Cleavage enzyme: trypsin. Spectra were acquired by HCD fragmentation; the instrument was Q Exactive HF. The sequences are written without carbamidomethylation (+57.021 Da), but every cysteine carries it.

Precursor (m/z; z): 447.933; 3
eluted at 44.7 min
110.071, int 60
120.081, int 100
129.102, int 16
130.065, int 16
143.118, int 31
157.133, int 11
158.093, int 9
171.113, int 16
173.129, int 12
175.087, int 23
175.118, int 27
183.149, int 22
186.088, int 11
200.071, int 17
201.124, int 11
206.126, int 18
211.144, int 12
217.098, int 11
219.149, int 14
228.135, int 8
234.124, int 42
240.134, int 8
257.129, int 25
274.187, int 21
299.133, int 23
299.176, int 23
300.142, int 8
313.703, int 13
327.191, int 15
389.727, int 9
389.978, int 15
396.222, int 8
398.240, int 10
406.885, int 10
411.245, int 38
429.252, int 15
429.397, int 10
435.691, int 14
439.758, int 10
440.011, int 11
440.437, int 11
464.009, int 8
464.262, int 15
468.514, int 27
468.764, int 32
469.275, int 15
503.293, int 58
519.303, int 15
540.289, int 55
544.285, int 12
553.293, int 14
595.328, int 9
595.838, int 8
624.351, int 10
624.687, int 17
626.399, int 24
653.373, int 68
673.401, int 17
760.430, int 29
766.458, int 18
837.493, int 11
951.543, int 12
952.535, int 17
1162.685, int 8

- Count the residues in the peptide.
  The peptide has 13 residues.

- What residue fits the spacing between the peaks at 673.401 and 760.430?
  With a residue mass of 87.032, serine (S) matches the gap of 87.029.

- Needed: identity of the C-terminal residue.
  That is arginine (R).

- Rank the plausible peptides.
  AVQVAISGISQLR (0.99)

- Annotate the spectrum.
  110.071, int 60 [?]
120.081, int 100 [?]
129.102, int 16 [?]
130.065, int 16 [?]
143.118, int 31 [a2]
157.133, int 11 [?]
158.093, int 9 [y1-17]
171.113, int 16 [b2]
173.129, int 12 [?]
175.087, int 23 [?]
175.118, int 27 [y1]
183.149, int 22 [?]
186.088, int 11 [?]
200.071, int 17 [?]
201.124, int 11 [?]
206.126, int 18 [?]
211.144, int 12 [?]
217.098, int 11 [?]
219.149, int 14 [?]
228.135, int 8 [?]
234.124, int 42 [?]
240.134, int 8 [?]
257.129, int 25 [?]
274.187, int 21 [?]
299.133, int 23 [?]
299.176, int 23 [?]
300.142, int 8 [?]
313.703, int 13 [?]
327.191, int 15 [?]
389.727, int 9 [?]
389.978, int 15 [?]
396.222, int 8 [?]
398.240, int 10 [b4]
406.885, int 10 [?]
411.245, int 38 [?]
429.252, int 15 [?]
429.397, int 10 [?]
435.691, int 14 [?]
439.758, int 10 [?]
440.011, int 11 [?]
440.437, int 11 [?]
464.009, int 8 [?]
464.262, int 15 [y9-17^2]
468.514, int 27 [?]
468.764, int 32 [?]
469.275, int 15 [b5]
503.293, int 58 [y4]
519.303, int 15 [?]
540.289, int 55 [?]
544.285, int 12 [?]
553.293, int 14 [?]
595.328, int 9 [?]
595.838, int 8 [?]
624.351, int 10 [?]
624.687, int 17 [?]
626.399, int 24 [?]
653.373, int 68 [?]
673.401, int 17 [y6]
760.430, int 29 [y7]
766.458, int 18 [?]
837.493, int 11 [?]
951.543, int 12 [?]
952.535, int 17 [?]
1162.685, int 8 [?]

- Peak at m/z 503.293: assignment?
  Peak m/z 503.293 -> y4: the last 4 residues (SQLR), charge 1+.

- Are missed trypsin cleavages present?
  Zero missed sites.

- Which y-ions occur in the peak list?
  y1, y4, y6 and y7.